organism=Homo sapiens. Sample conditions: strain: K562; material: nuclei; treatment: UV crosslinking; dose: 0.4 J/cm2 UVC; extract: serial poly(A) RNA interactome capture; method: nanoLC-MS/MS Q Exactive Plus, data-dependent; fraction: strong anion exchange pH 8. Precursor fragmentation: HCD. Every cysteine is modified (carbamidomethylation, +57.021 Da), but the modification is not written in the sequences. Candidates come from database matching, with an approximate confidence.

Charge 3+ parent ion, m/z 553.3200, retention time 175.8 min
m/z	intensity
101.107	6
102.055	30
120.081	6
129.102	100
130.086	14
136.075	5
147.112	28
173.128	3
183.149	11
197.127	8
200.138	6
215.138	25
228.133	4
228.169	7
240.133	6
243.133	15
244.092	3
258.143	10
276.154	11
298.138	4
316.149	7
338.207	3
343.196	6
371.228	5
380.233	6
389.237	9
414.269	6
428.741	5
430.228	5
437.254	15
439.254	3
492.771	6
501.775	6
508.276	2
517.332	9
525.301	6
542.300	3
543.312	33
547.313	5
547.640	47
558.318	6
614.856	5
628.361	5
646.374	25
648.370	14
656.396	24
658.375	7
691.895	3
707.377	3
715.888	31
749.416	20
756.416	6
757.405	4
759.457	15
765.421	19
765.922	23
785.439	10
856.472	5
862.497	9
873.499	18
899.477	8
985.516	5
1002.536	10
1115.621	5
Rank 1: KVDSLLENLEKIEK (good, 90%)
Modifications: none
Molecular formula: C73H128N18O25
Calculated monoisotopic mass: 1656.9298 Da
Share of listed intensity explained: 87%
Bonds covered: 13 of 13
Precursor neutral mass: 1656.938 Da
Peak labels:
147.112 y1
276.154 y2
389.237 y3
517.332 y4
646.374 y5
759.457 y6
380.233 y6^2
873.499 y7
437.254 y7^2
1002.536 y8
501.775 y8^2
1115.621 y9
558.318 y9^2
614.856 y10^2
658.375 y11^2
439.254 y11^3
715.888 y12^2
765.421 y13^2
228.169 b2
343.196 b3
430.228 b4
543.312 b5
656.396 b6
785.439 b7
899.477 b8
691.895 b12^2
756.416 b13^2
129.102 y1-H2O
130.086 y1-NH3
258.143 y2-H2O
371.228 y3-H2O
628.361 y5-H2O
856.472 y7-NH3
428.741 y7-NH3^2
985.516 y8-NH3
492.771 y8-H2O^2
707.377 y12-NH3^2
525.301 b5-H2O
101.107 a1
547.313 precursor-H2O^3
547.640 precursor-NH3^3
200.138 internal NL-CO
215.138 internal LE-CO
228.133 internal NL
243.133 internal LE
244.092 internal EN
298.138 internal DSL-H2O
316.149 internal DSL
102.055 immonium E
765.922 y13^2 isotope